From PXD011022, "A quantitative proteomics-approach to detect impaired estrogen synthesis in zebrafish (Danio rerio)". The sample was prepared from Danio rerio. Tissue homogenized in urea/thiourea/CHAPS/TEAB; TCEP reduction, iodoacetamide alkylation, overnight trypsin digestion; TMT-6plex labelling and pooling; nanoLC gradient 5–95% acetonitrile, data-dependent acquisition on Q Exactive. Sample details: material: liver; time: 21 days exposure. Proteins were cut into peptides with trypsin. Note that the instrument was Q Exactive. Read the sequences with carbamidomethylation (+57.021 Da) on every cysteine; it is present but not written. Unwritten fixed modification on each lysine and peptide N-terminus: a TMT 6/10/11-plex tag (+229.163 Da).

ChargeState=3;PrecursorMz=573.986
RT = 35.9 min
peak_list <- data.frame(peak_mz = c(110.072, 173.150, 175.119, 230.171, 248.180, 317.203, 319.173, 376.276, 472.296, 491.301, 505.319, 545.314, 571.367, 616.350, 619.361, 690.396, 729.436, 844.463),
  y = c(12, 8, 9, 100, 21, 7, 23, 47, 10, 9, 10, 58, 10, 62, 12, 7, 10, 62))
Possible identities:
- LSDAIDVSANEK, 99%
Calculated mass: 1718.9456 Da | Cleavages seen: 8 of 11 | Taxon: Danio rerio | Observed mass: 1718.936 Da | Peptide ends: one end was not made by the enzyme | Order not fixed by the main ion series: L1-D3, V7-S8
Assigned peaks: 376.276 -> y1, 505.319 -> y2, 619.361 -> y3, 690.396 -> y4, 545.314 -> b3, 616.350 -> b4, 729.436 -> b5, 844.463 -> b6, 230.171 -> cleaved tag